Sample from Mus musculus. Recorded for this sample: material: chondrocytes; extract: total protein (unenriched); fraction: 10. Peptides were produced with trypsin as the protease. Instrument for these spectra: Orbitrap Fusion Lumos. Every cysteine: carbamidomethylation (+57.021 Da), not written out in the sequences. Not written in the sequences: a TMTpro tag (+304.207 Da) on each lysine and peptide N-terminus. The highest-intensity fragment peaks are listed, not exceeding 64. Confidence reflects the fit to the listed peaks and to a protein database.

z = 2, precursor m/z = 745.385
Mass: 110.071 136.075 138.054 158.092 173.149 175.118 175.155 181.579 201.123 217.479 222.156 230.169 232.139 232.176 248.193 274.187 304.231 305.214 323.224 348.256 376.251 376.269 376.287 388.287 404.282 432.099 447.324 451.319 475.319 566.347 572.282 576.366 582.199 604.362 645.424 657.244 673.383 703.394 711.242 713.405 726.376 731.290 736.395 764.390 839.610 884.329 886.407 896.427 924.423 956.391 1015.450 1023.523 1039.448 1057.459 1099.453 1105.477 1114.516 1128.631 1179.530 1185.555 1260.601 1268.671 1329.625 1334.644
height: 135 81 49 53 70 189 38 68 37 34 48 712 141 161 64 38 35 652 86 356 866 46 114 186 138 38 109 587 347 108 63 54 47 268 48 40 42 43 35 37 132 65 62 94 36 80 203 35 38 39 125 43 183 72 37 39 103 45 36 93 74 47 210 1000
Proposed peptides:
1. AVECCDK - almost certain, 99%
Formula: C49[13C]14H106N12[15N]4O20S2
Calculated mass: 1488.7562 Da
Intensity explained: 47%
Bond coverage: 6 of 6
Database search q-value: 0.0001
Precursor neutral mass: 1488.755 Da
Assignments:
305.21	intact tag
348.26	a_1
376.25	b_1
447.32	a_2
451.32	y_1
475.32	b_2
566.35	y_2
576.37	a_3
604.36	b_3
726.38	y_3
736.40	a_4
764.39	b_4
886.41	y_4
896.43	a_5
924.42	b_5
1015.45	y_5
1039.45	b_6
1114.52	y_6